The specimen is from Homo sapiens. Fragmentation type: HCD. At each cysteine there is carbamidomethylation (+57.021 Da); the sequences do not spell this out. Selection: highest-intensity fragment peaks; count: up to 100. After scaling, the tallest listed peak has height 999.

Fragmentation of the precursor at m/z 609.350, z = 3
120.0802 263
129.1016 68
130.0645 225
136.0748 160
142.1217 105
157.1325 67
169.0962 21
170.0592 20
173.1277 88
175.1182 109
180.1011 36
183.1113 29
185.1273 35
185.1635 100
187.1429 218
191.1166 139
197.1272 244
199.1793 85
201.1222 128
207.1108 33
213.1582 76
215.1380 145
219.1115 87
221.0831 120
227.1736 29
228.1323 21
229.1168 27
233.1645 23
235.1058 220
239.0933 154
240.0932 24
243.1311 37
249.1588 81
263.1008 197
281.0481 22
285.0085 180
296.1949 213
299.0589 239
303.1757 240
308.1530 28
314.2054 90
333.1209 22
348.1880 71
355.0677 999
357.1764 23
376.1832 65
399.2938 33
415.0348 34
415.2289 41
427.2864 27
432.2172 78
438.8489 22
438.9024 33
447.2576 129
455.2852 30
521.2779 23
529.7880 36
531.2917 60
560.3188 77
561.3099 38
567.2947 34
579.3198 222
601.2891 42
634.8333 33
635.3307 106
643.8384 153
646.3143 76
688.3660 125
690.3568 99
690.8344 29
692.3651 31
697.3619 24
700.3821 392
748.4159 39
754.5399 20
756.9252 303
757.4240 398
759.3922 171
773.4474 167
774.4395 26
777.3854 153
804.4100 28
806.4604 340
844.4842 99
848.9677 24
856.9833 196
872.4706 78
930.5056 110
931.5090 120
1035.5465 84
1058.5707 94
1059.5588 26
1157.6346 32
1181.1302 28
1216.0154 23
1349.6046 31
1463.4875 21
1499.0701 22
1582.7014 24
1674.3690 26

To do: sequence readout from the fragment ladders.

A neutral mass of 1825.028 Da follows from the precursor at m/z 609.350 with charge 3+.

Stepping through the y ions from the C-terminus, beginning from water plus a proton (19.018):
y1 175.1182: +156.1004 = R
y2 303.1757: +128.0575 = Q
y3 432.2172: +129.0415 = E
y4 560.3188: +128.1016 = K
y5 688.3660: +128.0472 = Q
y7 930.5056: +242.1396 = a mass that would fit E + L/I, or K + N
y8 1058.5707: +128.0651 = Q
y9 1157.6346: +99.0639 = V
The last y ion falls 668.40 short of MH+, which corresponds to residues left unassigned

For the b series, read from the N-terminus and start from a proton (1.007):
b2 215.1380: +214.1307 = a mass that would fit L/I + T
b3 314.2054: +99.0674 = V
b4 427.2864: +113.0810 = L/I

The complement of y 1157.6346 lies 242.12 from b 427.2864: a mass that would fit E + L/I, or K + N

Reading, N- to C-terminus: (214.1307 Da)VL(242.12 Da)VQ(242.1396 Da)QKEQR (unresolved stretches are given as masses). L = Leu or Ile.

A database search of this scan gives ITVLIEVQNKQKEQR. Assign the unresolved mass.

214.1307 = IT (calculated 214.132)
242.12 = IE (calculated 242.127)
242.1396 = NK (calculated 242.138)
The whole peptide comes to 1825.042 Da, against 1825.028 measured.

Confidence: high, 99%
Annotated peaks:
175.1182 → y(1)
303.1757 → y(2)
432.2172 → y(3)
560.3188 → y(4)
688.3660 → y(5)
930.5056 → y(7)
1058.5707 → y(8)
529.7880 → y(8)++
1157.6346 → y(9)
579.3198 → y(9)++
643.8384 → y(10)++
700.3821 → y(11)++
756.9252 → y(12)++
806.4604 → y(13)++
856.9833 → y(14)++
215.1380 → b(2)
314.2054 → b(3)
427.2864 → b(4)
521.2779 → y(8)-NH3++
634.8333 → y(10)-H2O++
635.3307 → y(10)-NH3++
748.4159 → y(12)-NH3++
197.1272 → b(2)-H2O
296.1949 → b(3)-H2O
187.1429 → a(2)
399.2938 → a(4)
357.1764 → int. EVQ
455.2852 → int. VLIE
757.4240 → y(12)++ 13C
931.5090 → y(7) 13C